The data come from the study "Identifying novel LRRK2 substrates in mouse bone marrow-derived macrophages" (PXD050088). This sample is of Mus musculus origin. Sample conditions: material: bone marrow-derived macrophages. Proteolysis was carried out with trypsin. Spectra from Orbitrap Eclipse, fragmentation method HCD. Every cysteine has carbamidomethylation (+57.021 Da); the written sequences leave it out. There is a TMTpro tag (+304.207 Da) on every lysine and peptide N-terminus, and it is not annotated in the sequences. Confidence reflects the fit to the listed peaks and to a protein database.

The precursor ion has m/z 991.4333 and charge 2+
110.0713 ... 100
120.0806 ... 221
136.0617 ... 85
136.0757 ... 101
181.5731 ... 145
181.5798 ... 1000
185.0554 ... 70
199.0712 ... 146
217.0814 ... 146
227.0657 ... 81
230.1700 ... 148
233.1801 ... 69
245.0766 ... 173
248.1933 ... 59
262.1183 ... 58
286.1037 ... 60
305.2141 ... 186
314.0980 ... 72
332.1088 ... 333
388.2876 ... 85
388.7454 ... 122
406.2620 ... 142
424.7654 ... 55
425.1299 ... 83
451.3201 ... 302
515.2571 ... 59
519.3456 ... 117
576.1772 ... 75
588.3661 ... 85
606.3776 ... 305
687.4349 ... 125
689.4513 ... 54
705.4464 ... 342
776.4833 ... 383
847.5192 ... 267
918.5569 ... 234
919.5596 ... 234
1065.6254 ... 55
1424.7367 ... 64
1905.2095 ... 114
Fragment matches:
* 776.4833 = b5+
* 705.4464 = b4+
* 332.1088 = y3-H3PO4+
* 606.3776 = b3+
* 847.5192 = b6+
* 919.5596 = b7+ iso1
* 918.5569 = b7+
* 120.0806 = immonium F
* 305.2141 = intact tag
* 245.0766 = int ED
* 217.0814 = y2-H3PO4+
* 406.2620 = b1+
* 687.4349 = b4-H2O+
* 519.3456 = b2+
* 588.3661 = b3-H2O+
* 227.0657 = int ED-H2O
* 576.1772 = y5-H3PO4+
* 262.1183 = int FN
* 1065.6254 = b8+
Sequence: TLSVAAAFNEDEDS[+79.9663]E (99%)
Modified residues: phosphorylation on S14; Molecular formula: C74[13C]7H126N17[15N]2O36P; Monoisotopic mass: 1980.8526 Da; Error: -0.3 ppm; Matched intensity: 54%; Observed mass: 1980.852 Da; Residues the ladder does not order: N9-E15